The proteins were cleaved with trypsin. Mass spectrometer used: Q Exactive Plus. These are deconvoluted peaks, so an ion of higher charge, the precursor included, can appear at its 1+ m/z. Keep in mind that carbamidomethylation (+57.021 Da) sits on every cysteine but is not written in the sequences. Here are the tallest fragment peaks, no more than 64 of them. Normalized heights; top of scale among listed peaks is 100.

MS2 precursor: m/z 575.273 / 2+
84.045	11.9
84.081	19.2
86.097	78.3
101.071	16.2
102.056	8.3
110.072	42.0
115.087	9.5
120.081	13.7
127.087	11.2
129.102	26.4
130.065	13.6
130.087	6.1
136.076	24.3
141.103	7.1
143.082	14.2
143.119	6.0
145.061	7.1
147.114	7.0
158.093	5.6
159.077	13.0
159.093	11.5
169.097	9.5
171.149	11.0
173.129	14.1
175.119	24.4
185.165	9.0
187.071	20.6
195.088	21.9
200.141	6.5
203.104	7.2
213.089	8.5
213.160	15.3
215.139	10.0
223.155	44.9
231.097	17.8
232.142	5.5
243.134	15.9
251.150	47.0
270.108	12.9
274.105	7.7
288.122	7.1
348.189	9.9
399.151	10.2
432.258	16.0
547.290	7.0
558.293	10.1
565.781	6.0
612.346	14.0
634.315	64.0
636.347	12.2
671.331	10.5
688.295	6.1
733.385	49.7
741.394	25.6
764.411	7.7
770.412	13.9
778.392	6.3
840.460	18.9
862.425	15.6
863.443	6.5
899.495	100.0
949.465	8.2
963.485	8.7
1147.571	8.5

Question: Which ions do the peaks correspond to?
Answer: [(175.12, "y1 +R"), (232.14, "y2 +G"), (432.26, "y4 +SL"), (547.29, "y5 +D"), (634.32, "y6 +S"), (733.39, "y7 +V"), (862.43, "y8 +E"), (963.49, "y9 +T"), (187.07, "b2 +DA"), (288.12, "b3 +T"), (158.09, "y1-17"), (270.11, "b3-18"), (399.15, "b4-18"), (159.08, "a2"), (84.05, "imm. E-18"), (86.10, "imm. L/I"), (102.06, "imm. E")]

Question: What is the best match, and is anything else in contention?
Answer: DATEVSDSLGR
Probability: 0.99

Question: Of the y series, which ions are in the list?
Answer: y1, y2, y4, y5, y6, y7, y8 and y9.

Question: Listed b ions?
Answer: b2 and b3.